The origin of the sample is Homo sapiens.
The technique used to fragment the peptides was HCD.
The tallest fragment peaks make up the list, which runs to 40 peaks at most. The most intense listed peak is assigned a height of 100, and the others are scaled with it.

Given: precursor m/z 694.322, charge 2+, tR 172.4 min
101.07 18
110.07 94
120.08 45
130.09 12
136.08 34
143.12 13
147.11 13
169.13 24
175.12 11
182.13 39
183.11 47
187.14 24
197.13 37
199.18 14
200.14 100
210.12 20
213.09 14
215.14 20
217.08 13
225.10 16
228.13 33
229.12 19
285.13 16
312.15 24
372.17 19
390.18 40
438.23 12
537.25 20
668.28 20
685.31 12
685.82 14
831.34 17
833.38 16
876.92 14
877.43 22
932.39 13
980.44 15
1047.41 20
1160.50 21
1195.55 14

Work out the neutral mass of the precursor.
Taking the proton mass 1.00728 off the m/z and then multiplying by 2 gives 1386.629 Da.

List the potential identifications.
QVLDTYMFHSF
Probability correct: 0.99

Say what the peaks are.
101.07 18 a1
110.07 94 H immonium
120.08 45 F immonium
130.09 12 n/a
136.08 34 Y immonium
143.12 13 n/a
147.11 13 n/a
169.13 24 n/a
175.12 11 n/a
182.13 39 n/a
183.11 47 n/a
187.14 24 n/a
197.13 37 n/a
199.18 14 n/a
200.14 100 a2
210.12 20 b2-H2O
213.09 14 n/a
215.14 20 n/a
217.08 13 int. DT
225.10 16 int. HS
228.13 33 b2
229.12 19 int. LD
285.13 16 int. FH
312.15 24 n/a
372.17 19 y3-H2O
390.18 40 y3
438.23 12 b4-H2O
537.25 20 y4
668.28 20 y5
685.31 12 precursor-H2O++
685.82 14 precursor-NH3++
831.34 17 y6
833.38 16 b7-H2O
876.92 14 n/a
877.43 22 n/a
932.39 13 y7
980.44 15 b8-H2O
1047.41 20 y8
1160.50 21 y9
1195.55 14 n/a

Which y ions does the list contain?
y3, y4, y5, y6, y7, y8 and y9.

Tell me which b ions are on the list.
b2.